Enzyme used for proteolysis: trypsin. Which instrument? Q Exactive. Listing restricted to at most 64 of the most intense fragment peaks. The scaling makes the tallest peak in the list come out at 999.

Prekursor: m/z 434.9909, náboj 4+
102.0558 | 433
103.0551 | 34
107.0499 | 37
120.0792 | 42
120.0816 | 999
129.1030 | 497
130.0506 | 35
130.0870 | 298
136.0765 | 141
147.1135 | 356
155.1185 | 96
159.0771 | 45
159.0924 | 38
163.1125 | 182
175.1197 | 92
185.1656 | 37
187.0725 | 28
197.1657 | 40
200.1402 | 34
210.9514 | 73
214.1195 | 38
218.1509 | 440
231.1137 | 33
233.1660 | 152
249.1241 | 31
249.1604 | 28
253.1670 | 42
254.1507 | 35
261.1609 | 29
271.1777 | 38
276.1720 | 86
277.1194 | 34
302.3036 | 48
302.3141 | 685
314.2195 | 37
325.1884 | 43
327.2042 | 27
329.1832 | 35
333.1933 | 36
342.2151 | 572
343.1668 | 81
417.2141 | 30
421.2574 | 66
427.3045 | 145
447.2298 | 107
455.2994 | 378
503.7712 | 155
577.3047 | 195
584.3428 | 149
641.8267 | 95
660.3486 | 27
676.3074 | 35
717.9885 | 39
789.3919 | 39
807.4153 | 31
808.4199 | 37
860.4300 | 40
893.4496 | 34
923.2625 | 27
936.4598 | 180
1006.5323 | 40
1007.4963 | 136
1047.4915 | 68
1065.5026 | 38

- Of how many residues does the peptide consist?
  Residue count: 15.

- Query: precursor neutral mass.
  1735.934 Da, found by subtracting 1.00728 from the m/z and multiplying the difference by 4.

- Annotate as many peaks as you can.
  y1 +K 147.1135, y2 +A 218.1509, y7 893.4496, y7++ 447.2298, y8 +L 1006.5323, y8++ 503.7712, y9++ +F 577.3047, y10++ +E 641.8267, b2 +KA 200.1402, b3 +A 271.1777, b4 +A 342.2151, b5 +L 455.2994, b6 +E 584.3428, y1-H2O 129.1030, y1-NH3 130.0870, y3-H2O 329.1832, b3-H2O 253.1670, b3-NH3 254.1507, b4-NH3 325.1884, a4 314.2195, a5 427.3045, internal AAA 214.1195, internal FL-CO 233.1660, internal EF-CO 249.1241, internal FL 261.1609, internal EF 277.1194, internal AAAL 327.2042, imm. E 102.0558, imm. F 120.0816

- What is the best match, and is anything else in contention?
  KAAALEFLNRFEEAK
Posterior probability: 99%

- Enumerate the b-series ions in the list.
  b2, b3, b4, b5 and b6.

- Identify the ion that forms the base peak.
  That peak, m/z 120.0816, is imm. F: the immonium ion of phenylalanine.